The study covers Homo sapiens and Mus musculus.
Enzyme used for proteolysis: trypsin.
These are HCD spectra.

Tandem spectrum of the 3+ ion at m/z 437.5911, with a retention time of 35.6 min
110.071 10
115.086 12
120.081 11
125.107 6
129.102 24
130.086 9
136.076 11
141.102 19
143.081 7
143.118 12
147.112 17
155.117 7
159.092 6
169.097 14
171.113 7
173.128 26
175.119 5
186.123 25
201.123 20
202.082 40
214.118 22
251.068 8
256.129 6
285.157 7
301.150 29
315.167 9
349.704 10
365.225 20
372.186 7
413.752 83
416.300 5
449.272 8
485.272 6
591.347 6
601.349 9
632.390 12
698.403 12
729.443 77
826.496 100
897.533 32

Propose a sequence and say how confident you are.
LSNVAPPCILRK, almost certain

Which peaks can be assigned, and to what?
{"y1": 147.112, "y3": 416.300, "y5": 632.390, "y6": 729.443, "y6^2+": 365.225, "y7": 826.496, "y7^2+": 413.752, "y8": 897.533, "y8^2+": 449.272, "b2": 201.123, "b3": 315.167, "b5": 485.272, "y1-H2O": 129.102, "y1-NH3": 130.086, "a2": 173.128, "internal AP-CO": 141.102, "internal VA-CO": 143.118, "internal AP": 169.097, "internal VA": 171.113, "internal NV-CO": 186.123, "internal SN": 202.082, "internal NV": 214.118, "internal NVA": 285.157, "internal SNV": 301.150, "internal SNVA": 372.186}

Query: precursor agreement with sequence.
Compared with the calculated m/z (437.5920), the error amounts to -1.9 ppm.